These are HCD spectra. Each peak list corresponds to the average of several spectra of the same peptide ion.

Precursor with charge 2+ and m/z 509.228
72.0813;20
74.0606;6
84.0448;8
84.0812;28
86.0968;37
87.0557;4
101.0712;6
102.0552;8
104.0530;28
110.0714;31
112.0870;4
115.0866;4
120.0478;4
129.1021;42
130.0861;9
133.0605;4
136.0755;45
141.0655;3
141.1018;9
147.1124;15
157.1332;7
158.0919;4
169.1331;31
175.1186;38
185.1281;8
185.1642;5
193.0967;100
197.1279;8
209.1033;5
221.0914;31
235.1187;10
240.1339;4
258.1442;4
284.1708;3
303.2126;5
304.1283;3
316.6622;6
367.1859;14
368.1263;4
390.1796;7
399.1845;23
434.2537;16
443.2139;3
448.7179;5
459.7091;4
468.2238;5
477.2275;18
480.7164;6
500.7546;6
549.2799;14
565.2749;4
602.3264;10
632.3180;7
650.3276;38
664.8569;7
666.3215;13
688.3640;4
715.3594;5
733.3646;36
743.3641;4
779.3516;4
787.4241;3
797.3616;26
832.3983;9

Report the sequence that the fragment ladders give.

With a charge of 2+, the precursor at m/z 509.228 amounts to 1016.441 Da as a neutral molecule.

y series, read from the C-terminus, beginning at water plus a proton (19.018):
y1 175.1186: +156.1008 = R
y2 303.2126: +128.0940 = K
y3 434.2537: +131.0411 = M
y4 549.2799: +115.0262 = D
y5 650.3276: +101.0477 = T
y6 797.3616: +147.0340 = M(+15.99)
The gap from the last y ion to the whole peptide (MH+) is 220.09, which corresponds to a gap that fits G + Y (order open)

b-ion ladder, read starting at the N-terminus, from a single proton (1.007):
b2 221.0914: +220.0841 = a gap that fits G + Y (order open)
b3 368.1263: +147.0349 = M(+15.99)

Combined: <gap 220.0841>M(ox)TDMKR. These steps give only the mass of each gap.

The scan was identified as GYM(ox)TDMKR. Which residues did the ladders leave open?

GY weighs 220.085, for the gap of 220.0841.
The whole peptide comes to 1016.442 Da, against 1016.441 measured.

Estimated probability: 0.99
Fragment matches: imm T at 74.0606 | imm K-NH3 at 84.0812 | imm M at 104.0530 | imm R-NH3 at 112.0870 | imm Y at 136.0755 | y1-NH3 at 158.0919 | y1 at 175.1186 | a2 at 193.0967 | b2 at 221.0914 | y2 at 303.2126 | b3-CH4SO at 304.1283 | y5-H2O++ at 316.6622 | y6-CH4SO++ at 367.1859 | b3 at 368.1263 | y6-H2O++ at 390.1796 | y6++ at 399.1845 | y3 at 434.2537 | y7-CH4SO++ at 448.7179 | p-CH4SO++ at 477.2275 | y7++ at 480.7164 | y4 at 549.2799 | y5-H2O at 632.3180 | y5 at 650.3276 | y6-CH4SO at 733.3646 | y6-H2O at 779.3516 | y6 at 797.3616